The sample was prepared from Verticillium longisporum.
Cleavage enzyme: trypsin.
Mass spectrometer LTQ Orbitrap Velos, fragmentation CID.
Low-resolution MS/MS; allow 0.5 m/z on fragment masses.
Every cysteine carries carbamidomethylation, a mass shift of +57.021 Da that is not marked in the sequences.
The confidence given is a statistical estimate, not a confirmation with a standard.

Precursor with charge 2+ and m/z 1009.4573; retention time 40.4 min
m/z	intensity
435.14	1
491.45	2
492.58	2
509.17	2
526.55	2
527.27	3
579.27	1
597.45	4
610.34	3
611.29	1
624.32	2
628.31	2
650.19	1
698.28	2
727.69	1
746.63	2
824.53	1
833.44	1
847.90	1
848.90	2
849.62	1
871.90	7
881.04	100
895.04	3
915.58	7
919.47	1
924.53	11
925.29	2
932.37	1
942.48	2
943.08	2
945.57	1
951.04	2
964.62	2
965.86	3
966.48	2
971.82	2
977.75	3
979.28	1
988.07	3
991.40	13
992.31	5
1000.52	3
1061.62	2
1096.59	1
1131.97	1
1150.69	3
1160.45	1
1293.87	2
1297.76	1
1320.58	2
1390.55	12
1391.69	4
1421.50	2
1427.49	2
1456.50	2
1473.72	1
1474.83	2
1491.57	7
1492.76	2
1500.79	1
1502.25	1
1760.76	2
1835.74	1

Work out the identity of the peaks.
ion	m/z
y5	597.45
y10	1150.69
y12 +PE[+14.0157]	1390.55
y13 +T	1491.57
y16++ +PGD	881.04
y17++ +S	924.53
b6	527.27
b7 +T	628.31
b14	1421.50
y16-H2O++	871.90
b7-H2O	610.34
precursor-H2O++	1000.52
b7-H2O iso1	611.29
y12 iso1	1391.69

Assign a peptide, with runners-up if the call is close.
{"GLSPGDTPE[+14.0157]M[+15.9949]ASFTAYTDK": "90%"}

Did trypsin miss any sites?
No site was missed.

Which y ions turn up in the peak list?
y5, y10, y12, y13, y16 and y17.

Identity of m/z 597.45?
The identity of the m/z 597.45 peak is y5: the last 5 residues (AYTDK), charge 1+.

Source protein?
Peptidase M14 domain-containing protein (BN1723_006742, A0A0G4NH99), residues 433 to 451 (shared; other genes: 2).